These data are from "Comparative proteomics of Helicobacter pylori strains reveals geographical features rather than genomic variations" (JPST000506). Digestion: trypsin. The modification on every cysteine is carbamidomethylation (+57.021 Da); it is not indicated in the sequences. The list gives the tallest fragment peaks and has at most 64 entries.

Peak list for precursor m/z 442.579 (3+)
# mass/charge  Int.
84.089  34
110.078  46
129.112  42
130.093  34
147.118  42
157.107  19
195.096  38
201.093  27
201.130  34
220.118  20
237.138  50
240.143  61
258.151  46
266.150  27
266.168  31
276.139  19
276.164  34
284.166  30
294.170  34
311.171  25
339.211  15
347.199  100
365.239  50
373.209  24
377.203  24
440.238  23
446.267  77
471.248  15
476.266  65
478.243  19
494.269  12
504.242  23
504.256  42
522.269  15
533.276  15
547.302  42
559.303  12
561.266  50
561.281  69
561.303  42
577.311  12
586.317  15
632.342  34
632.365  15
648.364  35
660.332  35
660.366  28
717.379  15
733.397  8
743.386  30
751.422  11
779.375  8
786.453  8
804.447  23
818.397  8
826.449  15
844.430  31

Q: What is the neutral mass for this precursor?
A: 1324.715 Da, the result of (m/z minus 1.00728) times 3.

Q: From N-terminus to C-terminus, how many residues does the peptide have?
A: 12 residues long.

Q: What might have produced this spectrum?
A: KFLGLGESEAFK
Assignment confidence: secure
Alternatives: none

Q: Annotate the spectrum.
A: 147.12 y1, 258.15 b2-H2O, 276.16 b2, 294.17 y2, 347.20 y3-H2O, 373.21 b7++, 446.27 b4, 476.27 y4-H2O, 494.27 y4